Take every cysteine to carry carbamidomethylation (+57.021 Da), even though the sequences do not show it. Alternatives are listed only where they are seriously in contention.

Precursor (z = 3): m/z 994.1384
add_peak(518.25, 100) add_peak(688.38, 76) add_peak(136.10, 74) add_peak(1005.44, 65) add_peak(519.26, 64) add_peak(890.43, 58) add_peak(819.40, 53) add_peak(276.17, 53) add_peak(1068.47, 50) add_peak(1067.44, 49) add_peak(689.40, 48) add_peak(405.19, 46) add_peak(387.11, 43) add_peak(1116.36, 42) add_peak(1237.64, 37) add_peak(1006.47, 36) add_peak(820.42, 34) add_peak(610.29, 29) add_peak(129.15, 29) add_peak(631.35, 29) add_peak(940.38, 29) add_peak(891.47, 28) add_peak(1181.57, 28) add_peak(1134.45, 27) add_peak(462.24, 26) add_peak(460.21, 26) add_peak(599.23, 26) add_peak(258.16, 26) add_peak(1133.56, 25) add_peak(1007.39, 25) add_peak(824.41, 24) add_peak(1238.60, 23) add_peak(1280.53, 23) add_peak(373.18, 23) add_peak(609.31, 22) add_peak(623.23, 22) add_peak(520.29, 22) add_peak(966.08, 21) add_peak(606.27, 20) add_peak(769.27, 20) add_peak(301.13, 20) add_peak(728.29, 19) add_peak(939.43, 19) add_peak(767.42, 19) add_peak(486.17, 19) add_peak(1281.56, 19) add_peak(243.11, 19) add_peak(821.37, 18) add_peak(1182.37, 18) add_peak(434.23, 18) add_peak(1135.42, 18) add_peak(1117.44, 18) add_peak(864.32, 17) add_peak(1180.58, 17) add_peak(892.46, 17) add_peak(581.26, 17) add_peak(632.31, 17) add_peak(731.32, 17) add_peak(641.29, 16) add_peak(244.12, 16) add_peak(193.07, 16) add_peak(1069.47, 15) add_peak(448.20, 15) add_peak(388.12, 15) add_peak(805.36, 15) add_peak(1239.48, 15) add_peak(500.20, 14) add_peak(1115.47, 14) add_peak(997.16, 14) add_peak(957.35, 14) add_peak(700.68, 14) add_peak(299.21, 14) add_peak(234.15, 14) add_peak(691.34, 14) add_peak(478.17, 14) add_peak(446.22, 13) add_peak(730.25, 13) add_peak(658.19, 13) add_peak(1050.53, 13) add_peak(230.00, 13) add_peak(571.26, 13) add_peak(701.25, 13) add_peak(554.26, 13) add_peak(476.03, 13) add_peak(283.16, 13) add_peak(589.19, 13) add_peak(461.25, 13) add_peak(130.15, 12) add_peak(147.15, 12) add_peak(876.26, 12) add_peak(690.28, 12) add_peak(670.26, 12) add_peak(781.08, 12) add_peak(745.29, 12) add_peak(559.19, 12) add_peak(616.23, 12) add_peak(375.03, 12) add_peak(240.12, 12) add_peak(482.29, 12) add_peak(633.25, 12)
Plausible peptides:
1. KVAYFGTGDQIGYADNFQDAMGILEEK - 99%
Modifications: none
Calculated mass: 2979.3960 Da
Error: -0.9 ppm
Matched intensity: 47%
Bonds covered: 20 of 26
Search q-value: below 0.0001
Protein match: Flavodoxin (fld, O52659)
Residues whose order the peaks leave open: K1-A3, G6-T7, Y13-N16
Identified fragments:
y4	518.25
y6	688.38
imm. Y	136.10
y9	1005.44
y8	890.43
y7	819.40
y2	276.17
b10	1067.44
y3	405.19
y3-H2O	387.11
b12	1237.64
y9 13C	1006.47
y7 13C	820.42
y5	631.35
y8 13C	891.47
b4	462.24
y2-H2O	258.16
y10	1133.56
b8	824.41
b12 13C	1238.60
y11	1280.53
b5	609.31
b9	939.43
b7	767.42
y11 13C	1281.56
a4	434.23
b11	1180.58
y4-H2O	500.20
y10-H2O	1115.47
y17²⁺	957.35
b3	299.21
y1	147.15

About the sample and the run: Sample species: Trichodesmium erythraeum IMS101. The sample: strain: IMS101. Enzyme used for proteolysis: trypsin. Instrument for these spectra: Orbitrap Fusion. Fragment tolerance: 0.5 m/z.